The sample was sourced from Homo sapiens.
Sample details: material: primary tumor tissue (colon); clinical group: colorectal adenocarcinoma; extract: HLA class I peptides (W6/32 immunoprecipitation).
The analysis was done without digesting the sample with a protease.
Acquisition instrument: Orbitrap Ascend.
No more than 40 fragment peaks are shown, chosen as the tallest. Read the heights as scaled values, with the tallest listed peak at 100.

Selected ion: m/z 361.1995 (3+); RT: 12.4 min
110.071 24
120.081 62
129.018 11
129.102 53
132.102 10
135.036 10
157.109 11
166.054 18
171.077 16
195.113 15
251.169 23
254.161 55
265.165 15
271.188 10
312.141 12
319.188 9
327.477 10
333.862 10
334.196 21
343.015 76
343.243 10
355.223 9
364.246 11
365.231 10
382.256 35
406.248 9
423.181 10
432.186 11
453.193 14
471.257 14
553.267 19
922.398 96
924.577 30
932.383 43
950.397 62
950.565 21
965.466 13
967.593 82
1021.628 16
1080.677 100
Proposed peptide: RPKFAKTSM[+15.9949], 0.99
Mods: oxidation on M9 | Calculated mass: 1080.5750 Da | Error: +1.5 ppm | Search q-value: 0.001 | From protein: Lactosylceramide alpha-2,3-sialyltransferase (ST3GAL5, Q9UNP4) | Position in protein: 121-129 | Taxon: Homo sapiens
Peak annotations:
166.054: y1
553.267: y5
254.161: b2
382.256: b3
265.165: b4 2+
364.246: b3-H2O
365.231: b3-NH3
406.248: b7-H2O 2+
120.081: imm(F)